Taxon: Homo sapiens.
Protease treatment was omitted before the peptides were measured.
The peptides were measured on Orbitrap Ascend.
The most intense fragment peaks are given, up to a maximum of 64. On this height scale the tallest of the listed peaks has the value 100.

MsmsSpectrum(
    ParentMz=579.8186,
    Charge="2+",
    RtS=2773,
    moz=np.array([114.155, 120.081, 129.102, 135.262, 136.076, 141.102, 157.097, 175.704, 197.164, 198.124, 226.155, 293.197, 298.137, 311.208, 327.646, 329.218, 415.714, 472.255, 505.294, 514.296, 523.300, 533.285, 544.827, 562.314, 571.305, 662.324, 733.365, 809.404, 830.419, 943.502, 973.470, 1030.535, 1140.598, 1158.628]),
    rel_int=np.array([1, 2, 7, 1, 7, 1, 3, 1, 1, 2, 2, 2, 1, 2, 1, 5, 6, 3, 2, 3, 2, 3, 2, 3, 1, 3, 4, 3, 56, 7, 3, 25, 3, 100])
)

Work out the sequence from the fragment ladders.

The precursor's neutral mass is 1157.623 Da, given m/z 579.8186 and charge 2+.

For the y series, read from the C-terminus and start from water plus a proton (19.018):
y 533.285: +514.267 = a gap, not read here
y 662.324: +129.039 = E
y 733.365: +71.041 = A
y 830.419: +97.054 = P
y 943.502: +113.083 = L/I
y 1030.535: +87.033 = S
Whole peptide (MH+) minus the last y ion: 128.09 = K

These singly charged ions give only part of the sequence: KSLPAE<gap 514.267>. Each L may be isoleucine.

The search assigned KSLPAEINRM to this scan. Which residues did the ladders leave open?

- INRM: calculated 514.269, observed 514.267
The peptide's calculated mass is 1157.623 Da.

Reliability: 99%
Identified fragments: 1158.628 is p; 830.419 is y7; 1030.535 is y9; 943.502 is y8; 415.714 is y7++; 329.218 is b3; 733.365 is y6; 533.285 is y4; 472.255 is y8++; 662.324 is y5; 311.208 is b3-H2O; 505.294 is b9++; 198.124 is b2-H2O; 571.305 is p-NH3++